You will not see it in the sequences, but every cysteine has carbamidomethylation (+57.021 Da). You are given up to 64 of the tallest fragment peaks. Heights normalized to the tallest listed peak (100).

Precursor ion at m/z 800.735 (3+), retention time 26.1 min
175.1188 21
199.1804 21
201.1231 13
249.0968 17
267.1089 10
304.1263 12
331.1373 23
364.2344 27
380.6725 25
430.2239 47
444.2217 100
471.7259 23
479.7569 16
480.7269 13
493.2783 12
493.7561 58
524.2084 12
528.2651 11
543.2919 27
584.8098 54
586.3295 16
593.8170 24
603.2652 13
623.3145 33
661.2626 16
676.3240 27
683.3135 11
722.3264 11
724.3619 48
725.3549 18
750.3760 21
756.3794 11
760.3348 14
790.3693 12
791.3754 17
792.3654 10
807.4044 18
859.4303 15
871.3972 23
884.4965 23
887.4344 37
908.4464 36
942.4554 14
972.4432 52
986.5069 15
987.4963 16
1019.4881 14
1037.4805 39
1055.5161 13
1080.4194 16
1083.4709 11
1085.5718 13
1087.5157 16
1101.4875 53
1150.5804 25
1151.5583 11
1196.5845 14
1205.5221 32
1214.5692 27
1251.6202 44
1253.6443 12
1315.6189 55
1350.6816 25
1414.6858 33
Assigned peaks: 175.1188 [y1], 623.3145 [y5], 724.3619 [y6], 871.3972 [y7], 972.4432 [y8], 1101.4875 [y9], 1214.5692 [y10], 1315.6189 [y11], 1414.6858 [y12], 1087.5157 [y19^2], 364.2344 [b3], 493.2783 [b4], 750.3760 [b7], 887.4344 [b8], 444.2217 [b8^2], 986.5069 [b9], 493.7561 [b9^2], 1085.5718 [b10], 543.2919 [b10^2], 593.8170 [b11^2], 807.4044 [y7-64], 908.4464 [y8-64], 1083.4709 [y9-18], 1150.5804 [y10-64], 1251.6202 [y11-64], 1350.6816 [y12-64], 1055.5161 [y19-64^2], 584.8098 [b11-18^2], 199.1804 [a2], 201.1231 [int(VT)], 249.0968 [int(HE-18)], 267.1089 [int(HE)]
Leading candidate: ILHEAEGHVVTLETM(+15.99)TGEVYR (confidence 99%)
Modified residues: oxidation on M15
Explained intensity: 63%
Bonds covered: 14 of 20
Precursor neutral mass: 2399.183 Da
Order not fixed by the main ion series: A5-G7, G17-Y20

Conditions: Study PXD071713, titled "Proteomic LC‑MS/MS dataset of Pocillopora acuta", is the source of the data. The sample originates from Pocillopora acuta. Recorded for this sample: material: whole larvae (pool of 10); time: stage 4 settler. Protease: trypsin. Data were collected with HCD fragmentation on Q Exactive HF.